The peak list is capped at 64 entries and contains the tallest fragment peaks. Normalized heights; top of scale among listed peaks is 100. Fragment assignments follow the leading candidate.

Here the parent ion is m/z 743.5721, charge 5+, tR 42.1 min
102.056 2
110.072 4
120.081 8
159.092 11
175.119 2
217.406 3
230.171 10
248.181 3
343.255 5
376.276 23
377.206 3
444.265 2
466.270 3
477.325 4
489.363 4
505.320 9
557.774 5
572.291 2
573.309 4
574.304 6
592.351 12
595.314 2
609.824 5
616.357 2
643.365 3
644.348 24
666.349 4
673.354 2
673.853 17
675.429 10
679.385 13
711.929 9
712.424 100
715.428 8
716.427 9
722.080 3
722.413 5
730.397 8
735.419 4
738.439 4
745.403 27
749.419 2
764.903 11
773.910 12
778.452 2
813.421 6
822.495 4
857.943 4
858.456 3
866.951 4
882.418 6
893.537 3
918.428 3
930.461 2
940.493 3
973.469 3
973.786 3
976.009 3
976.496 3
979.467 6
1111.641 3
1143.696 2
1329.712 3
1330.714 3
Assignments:
y1 +K(+229.16): 376.276
y2 +E: 505.320
y3 +S: 592.351
y4 +S: 679.385
y5 +V: 778.452
y14^2: 882.418
b4^2: 466.270
b6^2 +SE: 574.304
b7^2 +A: 609.824
b8^2 +Q: 673.853
b9^2 +I: 730.397
b10^2 +S: 773.910
b11^2 +W: 866.951
b12^2 +F: 940.493
b13^2 +A: 976.009
b22^3: 979.467
b10-H2O^2: 764.903
b11-H2O^2: 857.943
imm(E): 102.056
imm(H): 110.072
imm(F): 120.081
imm(W): 159.092
tag ion: 230.171
Best candidate: (+229.16)-NDK(+229.16)DSEAQISWFAPEDHGYGTEVSSEK(+229.16) (0.99)
Mods: a TMT 6/10/11-plex tag on the N-terminus, a TMT 6/10/11-plex tag on K3 and a TMT 6/10/11-plex tag on K27
Elemental formula: C154[13C]12H248N37[15N]3O56
Precursor mass error: +3.8 ppm
Explained intensity: 38%
Cleavages seen: 14 of 26
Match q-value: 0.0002
Source protein: ATP-dependent DNA/RNA helicase DHX36 (Dhx36, D4A2Z8)
Position in protein: 98-124
Organism: Rattus norvegicus
Neutral mass: 3712.824 Da
Order not shown by the fragments: N1-D4, S5-E6, P14-E22
Probable second peptide in the scan: (+229.16)-M(+15.99)FAAFPTTK(+229.16) (2+, m/z 744.42): y2 477.325, b3 595.314, b4 666.349, y4 675.429, b5 813.421, y5 822.495, y6 893.537, y8 1111.641

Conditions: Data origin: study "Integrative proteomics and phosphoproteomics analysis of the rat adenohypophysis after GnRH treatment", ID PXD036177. organism=Rattus norvegicus. Sample conditions: material: adenohypophysis; multiplexed conditions: negative control and GnRH (gonadorelin) treated. Proteins were digested with trypsin. MS/MS on Q Exactive HF, fragmentation by HCD.